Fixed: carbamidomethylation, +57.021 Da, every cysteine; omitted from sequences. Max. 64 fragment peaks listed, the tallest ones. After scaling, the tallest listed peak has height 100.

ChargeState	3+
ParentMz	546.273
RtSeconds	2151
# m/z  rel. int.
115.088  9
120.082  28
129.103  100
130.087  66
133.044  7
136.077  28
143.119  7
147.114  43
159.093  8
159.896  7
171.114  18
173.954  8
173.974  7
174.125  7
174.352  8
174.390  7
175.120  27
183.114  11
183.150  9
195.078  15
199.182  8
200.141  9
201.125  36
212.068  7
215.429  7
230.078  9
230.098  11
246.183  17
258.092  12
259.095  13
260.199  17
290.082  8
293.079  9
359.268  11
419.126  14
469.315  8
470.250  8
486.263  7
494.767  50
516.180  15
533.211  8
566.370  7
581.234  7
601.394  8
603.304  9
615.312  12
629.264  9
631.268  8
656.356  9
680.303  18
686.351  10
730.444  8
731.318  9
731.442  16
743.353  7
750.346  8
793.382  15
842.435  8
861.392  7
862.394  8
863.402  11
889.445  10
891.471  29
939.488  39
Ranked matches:
- NPDGDAKPWCHVLK	strong, 90%
PTMs: only the fixed ones; Chemical formula: C72H109N21O21S; Bond coverage: 6 of 13; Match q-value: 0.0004; Protein match: Tissue-type plasminogen activator (PLAT, P00750); Stretches of unproven order: N1-K7, C10-H11
Peak labels: y1-H2O (129.103); y1-NH3 (130.087); y1 (147.114); y7 (939.488); b7-H2O (680.303); y2 (260.199); b2-NH3 (195.078); internal-PWCHVL (793.382); y3 (359.268); y5 (656.356); y7^2 (470.250); b11-NH3^2 (631.268); y6 (842.435); imm. W (159.093); imm. C(cam) (133.044); internal-PWCH (581.234)

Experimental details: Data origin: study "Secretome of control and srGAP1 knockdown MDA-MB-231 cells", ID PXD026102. Taxonomy: Homo sapiens. Conditions of this sample: strain: MDA-MB-231; material: conditioned medium (secretome); health: breast cancer; time: 48 h conditioning. The digest was prepared with trypsin. Spectra were acquired on Q Exactive HF.